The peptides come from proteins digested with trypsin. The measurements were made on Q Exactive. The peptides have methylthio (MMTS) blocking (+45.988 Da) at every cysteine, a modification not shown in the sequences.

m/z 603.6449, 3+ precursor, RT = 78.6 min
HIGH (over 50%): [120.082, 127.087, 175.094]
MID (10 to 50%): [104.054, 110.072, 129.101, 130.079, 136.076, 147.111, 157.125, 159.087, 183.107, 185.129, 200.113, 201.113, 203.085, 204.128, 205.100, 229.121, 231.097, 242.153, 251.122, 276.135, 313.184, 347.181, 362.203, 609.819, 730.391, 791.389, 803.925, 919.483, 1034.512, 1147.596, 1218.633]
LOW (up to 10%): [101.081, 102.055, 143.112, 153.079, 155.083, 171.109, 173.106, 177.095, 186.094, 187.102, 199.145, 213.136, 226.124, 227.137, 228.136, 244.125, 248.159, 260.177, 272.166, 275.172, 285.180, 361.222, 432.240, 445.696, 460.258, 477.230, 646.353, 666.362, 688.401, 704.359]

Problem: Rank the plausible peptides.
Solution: AMFGAIAIDKSNLDSAGK - 99%

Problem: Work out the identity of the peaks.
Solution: [(120.082, "imm. F"), (129.101, "y1-H2O"), (203.085, "b2"), (276.135, "FGA internal"), (147.111, "y1"), (1034.512, "y10"), (362.203, "y4"), (791.389, "y8"), (104.054, "imm. M"), (609.819, "y12 2+"), (1218.633, "y12"), (730.391, "y15 2+"), (803.925, "y16 2+"), (919.483, "y9"), (1147.596, "y11"), (477.230, "y5"), (275.172, "y3"), (666.362, "y13 2+"), (704.359, "y7")]

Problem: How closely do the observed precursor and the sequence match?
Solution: Error in ppm: -0.5 (calculated m/z 603.6452).

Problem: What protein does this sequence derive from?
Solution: RNA binding protein (LOC102590289, M1C9S6), residues 155 to 172.

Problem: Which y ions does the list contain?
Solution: y1, y3, y4, y5, y7, y8, y9, y10, y11, y12, y13, y15 and y16.

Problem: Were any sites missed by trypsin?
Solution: The sequence shows 1: after K10.